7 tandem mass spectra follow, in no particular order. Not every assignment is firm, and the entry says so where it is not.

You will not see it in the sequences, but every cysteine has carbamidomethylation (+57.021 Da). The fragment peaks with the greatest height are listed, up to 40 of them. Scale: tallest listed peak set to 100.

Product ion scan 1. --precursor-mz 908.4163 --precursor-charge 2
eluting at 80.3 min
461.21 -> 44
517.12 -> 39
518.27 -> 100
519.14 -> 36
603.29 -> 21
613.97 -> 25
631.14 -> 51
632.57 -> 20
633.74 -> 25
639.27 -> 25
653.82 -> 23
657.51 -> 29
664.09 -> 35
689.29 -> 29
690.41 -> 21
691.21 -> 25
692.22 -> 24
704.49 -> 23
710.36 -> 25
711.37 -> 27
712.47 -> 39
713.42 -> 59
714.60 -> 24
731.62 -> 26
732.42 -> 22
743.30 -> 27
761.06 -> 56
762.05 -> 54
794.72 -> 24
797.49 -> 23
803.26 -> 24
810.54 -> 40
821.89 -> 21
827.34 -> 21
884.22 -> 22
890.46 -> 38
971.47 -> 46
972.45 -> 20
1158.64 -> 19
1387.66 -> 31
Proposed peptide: EDALDDSVSSSSVHASPL - 90%
Mods: none | Precursor mass error: +0.6 ppm | Bonds covered: 5 of 17
Peak annotations: 710.36 (y7) | 797.49 (y8) | 884.22 (y9) | 971.47 (y10) | 1387.66 (y14) | 827.34 (b8-H2O) | 972.45 (y10 13C)

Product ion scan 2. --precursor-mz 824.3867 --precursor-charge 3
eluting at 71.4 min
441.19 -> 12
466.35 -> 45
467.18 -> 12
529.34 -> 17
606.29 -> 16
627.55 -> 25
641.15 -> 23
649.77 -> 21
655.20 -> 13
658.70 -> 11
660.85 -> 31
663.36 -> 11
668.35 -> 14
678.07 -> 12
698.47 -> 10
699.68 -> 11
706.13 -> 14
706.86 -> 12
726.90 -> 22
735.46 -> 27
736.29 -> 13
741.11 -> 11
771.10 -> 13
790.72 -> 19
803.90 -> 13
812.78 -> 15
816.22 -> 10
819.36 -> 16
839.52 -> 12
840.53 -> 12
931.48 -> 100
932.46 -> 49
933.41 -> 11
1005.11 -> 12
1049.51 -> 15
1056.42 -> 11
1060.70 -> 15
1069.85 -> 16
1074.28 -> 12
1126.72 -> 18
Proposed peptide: LYHDPN(deam)VNGGTELEPVEGNPYR - 60%; or LYHDPNVN(deam)GGTELEPVEGNPYR - 25%
Too few site-determining ions to place the modification firmly.
Peak annotations (top candidate): 606.29 (y5) | 735.46 (y6) | 931.48 (y8) | 466.35 (y8^2) | 1060.70 (y9) | 529.34 (b4) | 649.77 (b12^2) | 771.10 (b14^2) | 819.36 (b15^2) | 736.29 (y6 13C) | 932.46 (y8 13C)

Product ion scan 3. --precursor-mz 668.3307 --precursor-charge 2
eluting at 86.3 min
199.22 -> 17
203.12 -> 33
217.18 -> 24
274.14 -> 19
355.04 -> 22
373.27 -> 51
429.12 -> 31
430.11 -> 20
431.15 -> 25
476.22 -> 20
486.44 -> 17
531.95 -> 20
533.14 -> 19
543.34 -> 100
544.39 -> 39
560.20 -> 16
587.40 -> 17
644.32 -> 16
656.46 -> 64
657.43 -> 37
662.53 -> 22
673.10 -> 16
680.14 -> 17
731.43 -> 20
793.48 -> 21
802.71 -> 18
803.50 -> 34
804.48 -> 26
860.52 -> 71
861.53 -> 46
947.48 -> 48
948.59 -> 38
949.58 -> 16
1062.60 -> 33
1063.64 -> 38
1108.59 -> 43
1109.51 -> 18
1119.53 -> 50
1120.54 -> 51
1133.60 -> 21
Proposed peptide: SDADSGFLGLRPT - 99%
Mods: none | Precursor mass error: +0.2 ppm | Bonds covered: 10 of 12
Peak annotations: 217.18 (y2) | 373.27 (y3) | 486.44 (y4) | 543.34 (y5) | 656.46 (y6) | 803.50 (y7) | 860.52 (y8) | 947.48 (y9) | 1062.60 (y10) | 531.95 (y10^2) | 1133.60 (y11) | 203.12 (b2) | 274.14 (b3) | 476.22 (b5) | 680.14 (b7) | 793.48 (b8) | 1119.53 (b11) | 199.22 (y2-H2O) | 544.39 (y5 13C) | 861.53 (y8 13C)

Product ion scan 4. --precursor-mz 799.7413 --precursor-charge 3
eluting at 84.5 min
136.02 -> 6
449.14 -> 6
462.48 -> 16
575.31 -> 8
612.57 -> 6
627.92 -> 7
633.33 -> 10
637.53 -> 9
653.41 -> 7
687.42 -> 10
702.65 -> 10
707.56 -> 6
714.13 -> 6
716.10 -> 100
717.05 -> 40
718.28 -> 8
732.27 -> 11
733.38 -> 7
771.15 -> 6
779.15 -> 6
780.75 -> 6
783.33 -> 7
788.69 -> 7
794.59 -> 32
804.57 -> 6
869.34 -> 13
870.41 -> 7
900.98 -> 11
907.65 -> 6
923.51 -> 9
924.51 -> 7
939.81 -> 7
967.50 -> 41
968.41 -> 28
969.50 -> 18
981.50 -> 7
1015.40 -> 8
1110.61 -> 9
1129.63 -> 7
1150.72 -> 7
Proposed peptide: no peptide assigned

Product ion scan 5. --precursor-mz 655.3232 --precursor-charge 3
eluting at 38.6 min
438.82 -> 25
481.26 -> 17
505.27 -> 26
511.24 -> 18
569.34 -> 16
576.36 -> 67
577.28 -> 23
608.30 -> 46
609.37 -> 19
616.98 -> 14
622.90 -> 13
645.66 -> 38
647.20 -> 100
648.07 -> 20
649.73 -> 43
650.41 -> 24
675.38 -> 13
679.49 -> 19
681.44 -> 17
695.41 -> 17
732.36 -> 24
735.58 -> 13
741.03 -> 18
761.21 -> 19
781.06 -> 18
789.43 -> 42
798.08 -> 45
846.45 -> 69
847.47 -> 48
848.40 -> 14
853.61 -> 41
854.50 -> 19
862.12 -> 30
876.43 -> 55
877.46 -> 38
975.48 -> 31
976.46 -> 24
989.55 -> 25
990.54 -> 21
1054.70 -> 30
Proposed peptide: SQGHVVPGGGLEGGGVASQDR - 90%
Mods: none | Precursor mass error: -1.5 ppm | Bonds covered: 9 of 20
Peak annotations: 505.27 (y4) | 576.36 (y5) | 675.38 (y6) | 732.36 (y7) | 789.43 (y8) | 846.45 (y9) | 975.48 (y10) | 608.30 (b6) | 876.43 (b10) | 438.82 (b10^2) | 989.55 (b11) | 616.98 (b14^2) | 645.66 (b15^2) | 481.26 (a5) | 649.73 (precursor-H2O^3) | 577.28 (y5 13C) | 609.37 (b6 13C) | 847.47 (y9 13C) | 877.46 (b10 13C) | 976.46 (y10 13C)

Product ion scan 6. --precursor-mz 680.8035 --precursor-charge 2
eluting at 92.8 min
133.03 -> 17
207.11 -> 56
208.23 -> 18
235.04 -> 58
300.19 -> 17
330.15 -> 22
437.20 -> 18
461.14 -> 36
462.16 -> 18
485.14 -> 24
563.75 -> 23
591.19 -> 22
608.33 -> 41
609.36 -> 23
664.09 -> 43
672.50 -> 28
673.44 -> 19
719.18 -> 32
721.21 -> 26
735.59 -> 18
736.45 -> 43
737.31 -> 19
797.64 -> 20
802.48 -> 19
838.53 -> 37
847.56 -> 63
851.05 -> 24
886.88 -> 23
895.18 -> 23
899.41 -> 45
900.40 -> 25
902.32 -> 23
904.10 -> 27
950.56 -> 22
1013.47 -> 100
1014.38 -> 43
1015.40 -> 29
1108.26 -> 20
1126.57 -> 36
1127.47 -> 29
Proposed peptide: SFINYQFMSSH - 99%
Mods: none | Precursor mass error: +0.5 ppm | Bonds covered: 6 of 10
Peak annotations: 461.14 (y4) | 608.33 (y5) | 736.45 (y6) | 899.41 (y7) | 1013.47 (y8) | 1126.57 (y9) | 563.75 (y9^2) | 235.04 (b2) | 207.11 (a2) | 330.15 (y3 or b3-H2O) | 737.31 (y6 13C) | 1014.38 (y8 13C) | 1127.47 (y9 13C)

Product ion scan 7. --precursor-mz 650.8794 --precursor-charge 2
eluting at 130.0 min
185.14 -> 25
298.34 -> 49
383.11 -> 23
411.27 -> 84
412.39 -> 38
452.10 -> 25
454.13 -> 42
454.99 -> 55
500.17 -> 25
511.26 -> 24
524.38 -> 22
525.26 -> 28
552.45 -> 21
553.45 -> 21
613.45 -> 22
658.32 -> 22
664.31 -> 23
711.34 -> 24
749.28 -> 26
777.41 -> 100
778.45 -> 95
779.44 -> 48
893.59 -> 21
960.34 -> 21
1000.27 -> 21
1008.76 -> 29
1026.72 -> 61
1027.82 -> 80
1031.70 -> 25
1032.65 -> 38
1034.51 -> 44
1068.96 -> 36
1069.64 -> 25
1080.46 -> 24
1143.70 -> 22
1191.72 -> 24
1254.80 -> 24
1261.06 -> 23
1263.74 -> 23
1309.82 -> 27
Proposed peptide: ALLLLPVEQGFT - 98%
Mods: none | Precursor mass error: +0.3 ppm | Bonds covered: 6 of 11
Peak annotations: 452.10 (y4) | 777.41 (y7) | 185.14 (b2) | 298.34 (b3) | 411.27 (b4) | 524.38 (b5) | 1034.51 (b10) | 383.11 (a4)

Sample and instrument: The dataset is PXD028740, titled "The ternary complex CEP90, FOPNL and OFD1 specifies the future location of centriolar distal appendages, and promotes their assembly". This one is from Homo sapiens. The sample: strain: HEK293 Flp-In T-REx; material: centrosome-nucleus complexes; extract: streptavidin pull-down (BioID). Digestion of the proteins employed trypsin. Recorded with CID fragmentation (instrument: Orbitrap Fusion). MS2 resolution: low (0.5 m/z tolerance).